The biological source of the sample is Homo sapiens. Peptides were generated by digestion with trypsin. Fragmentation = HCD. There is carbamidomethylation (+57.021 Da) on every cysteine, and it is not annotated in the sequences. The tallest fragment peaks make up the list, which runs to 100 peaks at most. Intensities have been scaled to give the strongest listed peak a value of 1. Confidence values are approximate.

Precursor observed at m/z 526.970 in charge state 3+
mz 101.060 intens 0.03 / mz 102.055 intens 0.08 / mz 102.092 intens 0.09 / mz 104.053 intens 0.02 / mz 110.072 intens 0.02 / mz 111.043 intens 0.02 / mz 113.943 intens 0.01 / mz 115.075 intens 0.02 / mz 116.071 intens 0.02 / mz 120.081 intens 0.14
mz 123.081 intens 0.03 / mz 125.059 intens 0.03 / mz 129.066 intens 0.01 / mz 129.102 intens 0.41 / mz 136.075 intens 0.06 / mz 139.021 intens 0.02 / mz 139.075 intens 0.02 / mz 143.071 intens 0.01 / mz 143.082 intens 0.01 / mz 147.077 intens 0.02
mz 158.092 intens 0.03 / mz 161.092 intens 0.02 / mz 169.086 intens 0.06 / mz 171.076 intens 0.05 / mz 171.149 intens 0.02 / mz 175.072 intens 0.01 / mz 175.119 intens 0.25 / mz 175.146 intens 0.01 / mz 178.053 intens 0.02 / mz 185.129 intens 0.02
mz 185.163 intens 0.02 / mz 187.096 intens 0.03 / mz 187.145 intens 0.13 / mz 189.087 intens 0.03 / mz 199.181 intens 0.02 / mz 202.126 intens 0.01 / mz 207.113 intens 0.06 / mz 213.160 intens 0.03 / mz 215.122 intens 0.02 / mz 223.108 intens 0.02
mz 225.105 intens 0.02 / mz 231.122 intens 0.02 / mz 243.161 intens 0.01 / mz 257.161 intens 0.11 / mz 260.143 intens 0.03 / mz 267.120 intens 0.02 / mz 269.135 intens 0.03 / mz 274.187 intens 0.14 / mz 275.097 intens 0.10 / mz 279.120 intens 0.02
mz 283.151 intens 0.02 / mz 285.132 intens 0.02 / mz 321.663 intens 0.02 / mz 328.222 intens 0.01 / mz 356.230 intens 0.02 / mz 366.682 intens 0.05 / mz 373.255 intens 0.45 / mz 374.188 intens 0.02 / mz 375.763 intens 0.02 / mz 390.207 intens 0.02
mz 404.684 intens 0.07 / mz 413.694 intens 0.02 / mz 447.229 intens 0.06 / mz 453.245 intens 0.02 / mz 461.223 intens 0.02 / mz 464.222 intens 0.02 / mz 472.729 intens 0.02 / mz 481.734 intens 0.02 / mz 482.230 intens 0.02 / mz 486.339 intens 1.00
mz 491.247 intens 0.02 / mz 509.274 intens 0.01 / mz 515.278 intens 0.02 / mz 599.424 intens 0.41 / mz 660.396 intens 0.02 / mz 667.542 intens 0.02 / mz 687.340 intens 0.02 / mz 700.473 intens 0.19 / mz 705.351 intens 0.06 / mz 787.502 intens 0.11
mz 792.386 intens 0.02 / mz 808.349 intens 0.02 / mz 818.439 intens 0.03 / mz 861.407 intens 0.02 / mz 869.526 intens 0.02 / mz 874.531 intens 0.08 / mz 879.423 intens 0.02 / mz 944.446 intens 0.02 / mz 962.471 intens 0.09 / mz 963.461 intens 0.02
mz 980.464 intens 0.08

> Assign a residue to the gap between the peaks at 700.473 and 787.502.
The step is 87.029; serine (S) has residue mass 87.032 and matches it.

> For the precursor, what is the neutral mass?
By the relation M = (m/z − 1.00728) × 3, M is 1577.888 Da.

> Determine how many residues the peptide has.
It has 14 residues.

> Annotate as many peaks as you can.
175.119 → y1 +R
274.187 → y2 +V
373.255 → y3 +V
486.339 → y4 +L
599.424 → y5 +I
700.473 → y6 +T
787.502 → y7 +S
874.531 → y8 +S
260.143 → b2 +KM
792.386 → b7
879.423 → b8 +S
980.464 → b9 +T
158.092 → y1-NH3
257.161 → y2-NH3
356.230 → y3-NH3
861.407 → b8-H2O
481.734 → b9-H2O++
482.230 → b9-NH3++
147.077 → internal SS-CO
161.092 → internal TS-CO
171.076 → internal TS-H2O
175.072 → internal SS
185.163 → internal LV-CO
189.087 → internal TS
213.160 → internal LV
328.222 → internal TIL
102.055 → imm E
104.053 → imm M

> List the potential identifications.
KMKTSESSTILVVR, probability 99%

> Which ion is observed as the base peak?
The peak at m/z 486.339 comes from y4, that is, the last 4 residues (LVVR), charge 1+.

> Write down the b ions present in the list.
b2, b7, b8 and b9.

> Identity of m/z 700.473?
mz=700.473; ion=y6; description=the last 6 residues (TILVVR), charge 1+

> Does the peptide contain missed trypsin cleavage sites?
Yes, 2; the enzyme did not cut after K1 and K3.